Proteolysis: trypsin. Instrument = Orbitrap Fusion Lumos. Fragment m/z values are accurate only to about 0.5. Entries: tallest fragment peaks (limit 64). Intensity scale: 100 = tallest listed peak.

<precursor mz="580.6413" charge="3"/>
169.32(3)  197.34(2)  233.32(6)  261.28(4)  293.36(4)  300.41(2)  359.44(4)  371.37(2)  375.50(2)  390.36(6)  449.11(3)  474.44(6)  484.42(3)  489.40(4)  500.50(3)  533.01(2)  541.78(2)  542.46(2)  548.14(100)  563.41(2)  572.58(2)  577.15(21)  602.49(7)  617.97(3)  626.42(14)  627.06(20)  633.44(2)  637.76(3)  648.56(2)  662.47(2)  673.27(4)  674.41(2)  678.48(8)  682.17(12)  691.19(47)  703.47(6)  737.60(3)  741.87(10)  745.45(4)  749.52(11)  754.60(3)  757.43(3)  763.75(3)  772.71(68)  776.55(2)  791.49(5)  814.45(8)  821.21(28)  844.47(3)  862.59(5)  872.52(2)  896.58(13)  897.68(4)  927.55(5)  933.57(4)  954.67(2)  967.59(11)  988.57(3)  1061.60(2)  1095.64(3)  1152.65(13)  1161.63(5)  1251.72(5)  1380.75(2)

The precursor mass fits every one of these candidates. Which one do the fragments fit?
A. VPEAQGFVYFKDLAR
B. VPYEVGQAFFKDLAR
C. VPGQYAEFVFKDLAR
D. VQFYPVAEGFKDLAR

B, peptide VPYEVGQAFFKDLAR.

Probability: 99%
Ion assignments: 359.44 = y3+ | 474.44 = y4+ | 602.49 = y5+ | 749.52 = y6+ | 896.58 = y7+ | 967.59 = y8+ | 484.42 = y8++ | 1095.64 = y9+ | 1152.65 = y10+ | 577.15 = y10++ | 1251.72 = y11+ | 626.42 = y11++ | 1380.75 = y12+ | 691.19 = y12++ | 772.71 = y13++ | 821.21 = y14++ | 197.34 = b2+ | 489.40 = b4+ | 844.47 = b8+ | 897.68 = y7+ M+1